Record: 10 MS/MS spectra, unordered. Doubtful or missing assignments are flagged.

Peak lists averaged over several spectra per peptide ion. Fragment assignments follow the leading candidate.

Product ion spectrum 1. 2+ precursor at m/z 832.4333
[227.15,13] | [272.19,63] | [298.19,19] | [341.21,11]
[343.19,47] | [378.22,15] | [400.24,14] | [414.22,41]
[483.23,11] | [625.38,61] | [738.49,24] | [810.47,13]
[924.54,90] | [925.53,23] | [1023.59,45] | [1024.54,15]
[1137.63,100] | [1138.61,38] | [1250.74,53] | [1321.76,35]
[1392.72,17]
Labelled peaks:
- 738.49: y6
- 924.54: y8
- 1023.59: y9
- 1137.63: y10
- 1250.74: y11
- 1321.76: y12
- 1392.72: y13
- 272.19: b3
- 343.19: b4
- 414.22: b5
- 925.53: y8 13C
- 1024.54: y9 13C
- 1138.61: y10 13C
Plausible peptides: {"GDVAALNVDAL(+6.02)TENQK": 0.90}
Calculated mass: 1662.8520 Da; Intensity explained: 79%

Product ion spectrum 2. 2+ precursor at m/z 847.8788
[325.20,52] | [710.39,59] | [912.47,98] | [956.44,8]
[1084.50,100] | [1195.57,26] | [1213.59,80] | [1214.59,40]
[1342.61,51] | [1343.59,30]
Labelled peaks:
- 710.39: y5
- 912.47: y7
- 1084.50: y9
- 1213.59: y10
- 1342.61: y11
- 1195.57: y10-H2O
- 325.20: a3
- 1214.59: y10 13C
- 1343.59: y11 13C
Plausible peptides: {"Q(-17.03)QIEEATSDYDREK": 0.90}
Calculated mass: 1693.7431 Da; Intensity explained: 98%

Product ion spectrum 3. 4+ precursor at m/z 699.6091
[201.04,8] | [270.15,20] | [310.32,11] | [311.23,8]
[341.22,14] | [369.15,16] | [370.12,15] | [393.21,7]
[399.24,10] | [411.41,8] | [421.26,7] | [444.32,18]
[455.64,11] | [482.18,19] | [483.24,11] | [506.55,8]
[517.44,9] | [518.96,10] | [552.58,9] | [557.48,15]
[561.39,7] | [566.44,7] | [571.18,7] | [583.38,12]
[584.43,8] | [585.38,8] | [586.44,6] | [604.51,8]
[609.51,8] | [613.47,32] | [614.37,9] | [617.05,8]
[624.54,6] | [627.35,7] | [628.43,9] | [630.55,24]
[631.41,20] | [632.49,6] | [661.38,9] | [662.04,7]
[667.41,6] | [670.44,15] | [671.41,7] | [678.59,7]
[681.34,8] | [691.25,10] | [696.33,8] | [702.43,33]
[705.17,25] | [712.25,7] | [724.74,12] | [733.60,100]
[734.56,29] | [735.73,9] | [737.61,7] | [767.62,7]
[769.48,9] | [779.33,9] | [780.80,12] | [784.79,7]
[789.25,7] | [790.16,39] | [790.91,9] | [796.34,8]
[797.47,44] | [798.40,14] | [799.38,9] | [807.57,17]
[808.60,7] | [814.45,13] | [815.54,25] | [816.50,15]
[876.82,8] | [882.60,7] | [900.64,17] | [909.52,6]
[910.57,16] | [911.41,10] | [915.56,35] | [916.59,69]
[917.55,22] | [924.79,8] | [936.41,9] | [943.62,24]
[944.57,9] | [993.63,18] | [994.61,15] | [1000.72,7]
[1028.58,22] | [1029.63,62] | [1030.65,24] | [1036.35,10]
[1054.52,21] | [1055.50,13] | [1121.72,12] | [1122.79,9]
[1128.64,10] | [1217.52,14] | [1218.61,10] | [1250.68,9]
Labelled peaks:
- 444.32: y4
- 557.48: y5
- 670.44: y6
- 807.57: y7
- 993.63: y9
- 1121.72: y10
- 561.39: y10²⁺
- 1250.68: y11
- 705.17: y13²⁺
- 733.60: y14²⁺
- 790.16: y15²⁺
- 943.62: y18²⁺
- 627.35: b5
- 797.47: b7
- 399.24: b7²⁺
- 910.57: b8
- 1054.52: b10
- 1217.52: b11
- 609.51: b11²⁺
- 681.34: b6-NH3
- 671.41: y6 13C
- 798.40: b7 13C
- 808.60: y7 13C
- 911.41: b8 13C
- 1055.50: b10 13C
- 1122.79: y10 13C
- 1218.61: b11 13C
Plausible peptides: {"LHTC(+57.02)N(+0.98)AVLSGYLGSAEQGEHILGIVR": 0.99}
Calculated mass: 2794.4072 Da; Intensity explained: 34%

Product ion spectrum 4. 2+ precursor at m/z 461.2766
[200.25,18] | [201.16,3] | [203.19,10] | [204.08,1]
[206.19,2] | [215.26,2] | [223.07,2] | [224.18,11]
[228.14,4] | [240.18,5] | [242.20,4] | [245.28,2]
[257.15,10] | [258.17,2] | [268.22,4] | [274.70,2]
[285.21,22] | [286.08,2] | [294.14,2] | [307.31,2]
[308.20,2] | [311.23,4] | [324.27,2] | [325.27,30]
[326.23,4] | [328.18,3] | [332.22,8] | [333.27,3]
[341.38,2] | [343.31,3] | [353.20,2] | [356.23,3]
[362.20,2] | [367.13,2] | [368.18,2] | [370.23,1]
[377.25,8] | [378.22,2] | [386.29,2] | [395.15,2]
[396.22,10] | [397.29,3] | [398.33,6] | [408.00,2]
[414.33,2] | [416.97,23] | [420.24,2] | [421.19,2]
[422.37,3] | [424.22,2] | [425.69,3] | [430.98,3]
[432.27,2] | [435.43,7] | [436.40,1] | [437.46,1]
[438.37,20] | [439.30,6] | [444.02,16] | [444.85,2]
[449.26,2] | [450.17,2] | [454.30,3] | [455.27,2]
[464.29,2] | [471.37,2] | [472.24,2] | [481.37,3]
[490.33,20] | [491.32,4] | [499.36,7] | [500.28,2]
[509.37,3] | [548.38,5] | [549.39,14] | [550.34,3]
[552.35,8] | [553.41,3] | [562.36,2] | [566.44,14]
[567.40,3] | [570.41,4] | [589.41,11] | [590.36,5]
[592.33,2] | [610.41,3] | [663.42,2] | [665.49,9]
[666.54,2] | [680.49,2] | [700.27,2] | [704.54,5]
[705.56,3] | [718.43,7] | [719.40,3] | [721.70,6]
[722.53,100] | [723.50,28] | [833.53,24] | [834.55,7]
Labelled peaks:
- 438.37: y4
- 566.44: y5
- 665.49: y6
- 722.53: y7
- 257.15: b3
- 356.23: b4
- 548.38: y5-H2O
- 549.39: y5-NH3
- 833.53: y8-NH3
- 416.97: y8-H2O²⁺
- 240.18: b3-NH3
- 200.25: b2 or y2-H2O
- 439.30: y4 13C
- 550.34: y5-NH3 13C
- 567.40: y5 13C
- 666.54: y6 13C
- 723.50: y7 13C
- 834.55: y8-NH3 13C
Plausible peptides: {"AQGVQL(+6.02)TAK": 0.99}
Calculated mass: 920.5387 Da; Intensity explained: 46%

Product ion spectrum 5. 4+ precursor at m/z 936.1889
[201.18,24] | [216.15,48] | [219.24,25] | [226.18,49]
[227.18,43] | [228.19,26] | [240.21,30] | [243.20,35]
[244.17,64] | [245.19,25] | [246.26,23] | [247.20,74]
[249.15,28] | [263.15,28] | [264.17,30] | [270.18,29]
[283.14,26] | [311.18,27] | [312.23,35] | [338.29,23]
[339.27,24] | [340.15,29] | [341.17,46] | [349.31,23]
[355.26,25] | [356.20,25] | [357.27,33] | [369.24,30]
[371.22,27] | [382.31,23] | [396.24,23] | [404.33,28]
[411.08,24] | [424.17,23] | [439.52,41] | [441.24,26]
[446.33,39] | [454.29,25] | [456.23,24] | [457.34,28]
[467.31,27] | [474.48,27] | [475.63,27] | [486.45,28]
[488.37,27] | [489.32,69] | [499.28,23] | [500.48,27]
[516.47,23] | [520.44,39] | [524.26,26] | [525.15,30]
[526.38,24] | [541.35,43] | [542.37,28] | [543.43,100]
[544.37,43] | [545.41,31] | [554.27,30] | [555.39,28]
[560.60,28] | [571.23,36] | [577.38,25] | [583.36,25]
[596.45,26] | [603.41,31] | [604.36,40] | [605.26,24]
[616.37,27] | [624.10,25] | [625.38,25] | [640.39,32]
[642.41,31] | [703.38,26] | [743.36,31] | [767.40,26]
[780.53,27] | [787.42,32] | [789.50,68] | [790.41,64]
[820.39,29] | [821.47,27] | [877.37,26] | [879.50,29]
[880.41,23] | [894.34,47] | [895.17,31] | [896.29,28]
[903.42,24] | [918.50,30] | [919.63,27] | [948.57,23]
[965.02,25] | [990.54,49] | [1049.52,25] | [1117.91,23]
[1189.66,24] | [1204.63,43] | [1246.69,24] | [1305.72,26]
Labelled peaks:
- 489.32: y4
- 604.36: y5
- 703.38: y6
- 790.41: y7
- 903.42: y8
- 990.54: y9
- 1204.63: y11
- 1305.72: y12
- 219.24: b2
- 1049.52: b10
- 201.18: b2-H2O
Plausible peptides: {"AFDNSC(+57.02)PLSGFIPAAEFTGDPQNTTLSLSVN(+0.98)GEQR": 0.90}
Calculated mass: 3740.7264 Da; Intensity explained: 13%

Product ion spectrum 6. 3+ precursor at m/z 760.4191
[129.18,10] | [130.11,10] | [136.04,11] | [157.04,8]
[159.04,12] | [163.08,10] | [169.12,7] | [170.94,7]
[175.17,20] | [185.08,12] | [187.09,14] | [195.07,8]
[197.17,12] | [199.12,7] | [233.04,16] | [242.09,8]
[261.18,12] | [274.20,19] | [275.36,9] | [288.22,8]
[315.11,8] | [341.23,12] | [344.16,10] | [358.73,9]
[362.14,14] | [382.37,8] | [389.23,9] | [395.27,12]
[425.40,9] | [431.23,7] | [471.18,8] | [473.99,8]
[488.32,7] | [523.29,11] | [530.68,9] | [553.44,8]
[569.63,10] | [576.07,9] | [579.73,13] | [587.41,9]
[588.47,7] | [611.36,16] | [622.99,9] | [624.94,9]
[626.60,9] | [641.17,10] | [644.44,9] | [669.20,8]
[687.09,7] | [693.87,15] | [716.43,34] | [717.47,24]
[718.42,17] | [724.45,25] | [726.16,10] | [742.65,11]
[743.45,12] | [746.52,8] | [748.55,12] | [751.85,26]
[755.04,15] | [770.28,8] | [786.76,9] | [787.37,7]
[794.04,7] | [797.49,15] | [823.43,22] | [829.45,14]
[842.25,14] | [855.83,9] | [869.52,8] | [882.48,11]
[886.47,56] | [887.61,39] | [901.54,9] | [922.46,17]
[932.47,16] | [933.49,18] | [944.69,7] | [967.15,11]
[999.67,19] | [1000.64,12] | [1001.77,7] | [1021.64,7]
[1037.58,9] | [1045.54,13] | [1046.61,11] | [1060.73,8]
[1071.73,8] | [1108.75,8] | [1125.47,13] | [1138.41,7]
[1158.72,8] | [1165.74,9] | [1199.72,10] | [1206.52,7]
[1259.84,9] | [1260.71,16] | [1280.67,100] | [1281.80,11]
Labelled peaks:
- 175.17: y1
- 274.20: y2
- 389.23: y3
- 488.32: y4
- 587.41: y5
- 716.43: y6
- 358.73: y6²⁺
- 829.45: y7
- 886.47: y8
- 999.67: y9
- 786.76: y15²⁺
- 1280.67: b13
- 641.17: b13²⁺
- 726.16: b15²⁺
- 471.18: y4-NH3
- 869.52: y8-NH3
- 169.12: b2-NH3
- 887.61: y8 13C
- 1000.64: y9 13C
- 1281.80: b13 13C
Plausible peptides: {"GKVPVINPN(+0.98)SMAALGIEVVDVR": 0.65, "GKVPVIN(+0.98)PNSMAALGIEVVDVR": 0.30}

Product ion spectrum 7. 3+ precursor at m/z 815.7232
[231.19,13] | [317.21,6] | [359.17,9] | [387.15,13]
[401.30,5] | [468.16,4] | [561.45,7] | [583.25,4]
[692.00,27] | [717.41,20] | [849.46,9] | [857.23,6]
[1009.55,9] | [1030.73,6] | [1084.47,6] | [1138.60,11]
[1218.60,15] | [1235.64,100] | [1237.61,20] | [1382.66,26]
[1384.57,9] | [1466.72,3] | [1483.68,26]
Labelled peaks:
- 717.41: y6
- 1009.55: y8
- 1138.60: y9
- 1235.64: y10
- 1382.66: y11
- 692.00: y11²⁺
- 1483.68: y12
- 849.46: y14²⁺
- 387.15: b4
- 1218.60: y10-NH3
- 1466.72: y12-NH3
- 359.17: a4 or y6²⁺
Plausible peptides: {"AGEEFTIDVTFPEEYHAENL(+6.02)K": 0.90}
Calculated mass: 2444.1479 Da; Intensity explained: 76%

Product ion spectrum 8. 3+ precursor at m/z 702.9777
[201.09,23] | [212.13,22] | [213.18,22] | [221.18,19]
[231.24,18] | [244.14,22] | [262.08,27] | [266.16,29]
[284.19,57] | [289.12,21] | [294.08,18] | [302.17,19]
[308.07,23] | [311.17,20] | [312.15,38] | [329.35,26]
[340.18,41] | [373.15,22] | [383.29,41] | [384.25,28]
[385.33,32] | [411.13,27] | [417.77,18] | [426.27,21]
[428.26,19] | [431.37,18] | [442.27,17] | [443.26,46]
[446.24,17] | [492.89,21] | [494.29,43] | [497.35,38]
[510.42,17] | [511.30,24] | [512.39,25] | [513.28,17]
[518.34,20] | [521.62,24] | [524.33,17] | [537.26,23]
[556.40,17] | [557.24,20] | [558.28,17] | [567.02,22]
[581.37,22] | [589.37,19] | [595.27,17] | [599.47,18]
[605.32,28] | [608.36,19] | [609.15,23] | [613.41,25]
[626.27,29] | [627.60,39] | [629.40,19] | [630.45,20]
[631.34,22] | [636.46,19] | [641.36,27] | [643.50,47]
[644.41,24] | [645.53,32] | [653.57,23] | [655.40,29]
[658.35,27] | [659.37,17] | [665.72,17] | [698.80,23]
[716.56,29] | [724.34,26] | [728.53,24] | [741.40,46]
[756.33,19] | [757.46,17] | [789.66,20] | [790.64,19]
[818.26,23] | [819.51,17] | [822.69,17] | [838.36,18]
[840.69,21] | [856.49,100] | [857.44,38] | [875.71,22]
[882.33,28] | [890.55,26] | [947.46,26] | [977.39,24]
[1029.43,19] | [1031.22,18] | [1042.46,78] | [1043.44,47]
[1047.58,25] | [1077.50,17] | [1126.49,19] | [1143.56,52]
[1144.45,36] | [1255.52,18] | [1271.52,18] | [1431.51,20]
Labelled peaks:
- 284.19: y2
- 383.29: y3
- 497.35: y4
- 741.40: y6
- 856.49: y7
- 1042.46: y8
- 1143.56: y9
- 1271.52: y10
- 636.46: y10²⁺
- 716.56: y11²⁺
- 840.69: y13²⁺
- 244.14: b2
- 428.26: b4
- 266.16: y2-H2O
- 608.36: y5-H2O
- 724.34: y6-NH3
- 340.18: b3-NH3
- 511.30: b5-H2O
- 658.35: b6-H2O
- 626.27: y5 or b10²⁺
- 857.44: y7 13C
- 1043.44: y8 13C
- 1144.45: y9 13C
Plausible peptides: {"QN(+0.98)LATFC(+57.02)QTWDDENVHK": 0.99}
Calculated mass: 2105.9113 Da; Intensity explained: 33%

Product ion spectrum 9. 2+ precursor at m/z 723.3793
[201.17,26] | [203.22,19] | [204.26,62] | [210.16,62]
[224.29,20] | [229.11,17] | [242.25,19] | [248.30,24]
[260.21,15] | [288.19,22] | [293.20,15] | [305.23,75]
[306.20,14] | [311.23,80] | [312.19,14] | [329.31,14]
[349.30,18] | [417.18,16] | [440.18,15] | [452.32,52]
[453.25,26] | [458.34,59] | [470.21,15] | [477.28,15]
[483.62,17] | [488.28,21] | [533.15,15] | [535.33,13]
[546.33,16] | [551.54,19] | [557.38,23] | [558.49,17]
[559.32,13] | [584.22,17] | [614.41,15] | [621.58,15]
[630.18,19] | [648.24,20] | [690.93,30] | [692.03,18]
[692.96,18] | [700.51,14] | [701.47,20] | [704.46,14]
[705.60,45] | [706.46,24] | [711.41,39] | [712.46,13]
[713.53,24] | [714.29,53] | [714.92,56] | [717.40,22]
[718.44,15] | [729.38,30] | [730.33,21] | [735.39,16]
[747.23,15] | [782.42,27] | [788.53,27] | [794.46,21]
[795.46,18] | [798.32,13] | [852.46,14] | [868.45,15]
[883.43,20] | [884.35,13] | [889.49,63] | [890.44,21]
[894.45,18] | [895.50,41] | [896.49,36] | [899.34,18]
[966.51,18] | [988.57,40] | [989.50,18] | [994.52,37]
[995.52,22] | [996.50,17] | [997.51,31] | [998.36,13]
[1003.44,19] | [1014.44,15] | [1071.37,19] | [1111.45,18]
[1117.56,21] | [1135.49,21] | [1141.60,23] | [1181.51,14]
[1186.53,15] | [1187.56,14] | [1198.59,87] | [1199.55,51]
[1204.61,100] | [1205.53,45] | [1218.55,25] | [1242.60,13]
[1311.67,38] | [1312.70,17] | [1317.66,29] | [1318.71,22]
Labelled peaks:
- 204.26: y2
- 305.23: y3
- 452.32: y4
- 711.41: y6
- 782.42: y7
- 883.43: y8
- 997.51: y9
- 1111.45: y10
- 1198.59: y11
- 1317.66: y12
- 248.30: b2
- 735.39: b7
- 895.50: b8
- 994.52: b9
- 1141.60: b10
- 1242.60: b11
- 288.19: y3-NH3
- 546.33: b5-NH3
- 717.40: b7-H2O
- 535.33: a5
- 714.29: precursor-H2O²⁺
- 712.46: y6 13C
- 884.35: y8 13C
- 995.52: b9 13C
- 998.36: y9 13C
- 1199.55: y11 13C
- 1318.71: y12 13C
Plausible peptides: {"KL(+6.02)SNNTAC(+57.02)VFTGK": 0.99}
Calculated mass: 1444.7440 Da; Intensity explained: 33%

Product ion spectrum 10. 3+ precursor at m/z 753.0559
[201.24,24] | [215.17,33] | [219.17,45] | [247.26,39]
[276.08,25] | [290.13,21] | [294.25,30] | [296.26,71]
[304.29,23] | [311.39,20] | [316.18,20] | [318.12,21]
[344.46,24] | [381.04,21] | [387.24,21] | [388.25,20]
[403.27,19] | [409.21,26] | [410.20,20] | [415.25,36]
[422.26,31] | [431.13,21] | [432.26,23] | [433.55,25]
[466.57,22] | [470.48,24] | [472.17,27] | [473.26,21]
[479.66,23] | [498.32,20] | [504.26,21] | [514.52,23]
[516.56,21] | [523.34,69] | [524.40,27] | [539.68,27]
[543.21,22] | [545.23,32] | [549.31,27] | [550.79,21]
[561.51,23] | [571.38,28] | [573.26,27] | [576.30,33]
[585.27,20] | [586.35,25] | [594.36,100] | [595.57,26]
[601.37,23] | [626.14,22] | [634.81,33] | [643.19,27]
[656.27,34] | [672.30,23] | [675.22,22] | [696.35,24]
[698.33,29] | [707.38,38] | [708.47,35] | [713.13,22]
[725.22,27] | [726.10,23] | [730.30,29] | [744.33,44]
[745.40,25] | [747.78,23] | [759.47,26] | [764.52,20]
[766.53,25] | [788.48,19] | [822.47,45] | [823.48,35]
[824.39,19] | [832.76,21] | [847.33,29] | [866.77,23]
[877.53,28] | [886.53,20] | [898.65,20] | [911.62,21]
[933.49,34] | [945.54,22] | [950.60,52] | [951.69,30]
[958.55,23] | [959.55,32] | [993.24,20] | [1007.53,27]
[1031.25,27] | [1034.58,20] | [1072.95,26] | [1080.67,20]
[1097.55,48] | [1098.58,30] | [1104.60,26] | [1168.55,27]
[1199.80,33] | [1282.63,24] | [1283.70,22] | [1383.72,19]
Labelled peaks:
- 294.25: y2
- 422.26: y3
- 523.34: y4
- 594.36: y5
- 707.38: y6
- 822.47: y7
- 950.60: y8
- 1097.55: y9
- 549.31: y9²⁺
- 1168.55: y10
- 1282.63: y11
- 1383.72: y12
- 215.17: b2
- 545.23: b11²⁺
- 933.49: y8-NH3
- 296.26: b3-H2O
- 524.40: y4 13C
- 951.69: y8 13C
- 1098.58: y9 13C
- 1283.70: y11 13C
Plausible peptides: {"ITVFAAASLTNAM(+15.99)QDIATQFK": 0.99}
Calculated mass: 2256.1460 Da; Intensity explained: 28%

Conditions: Sample species: Escherichia coli. Ions fragmented via HCD. Low-resolution MS/MS; allow 0.5 m/z on fragment masses.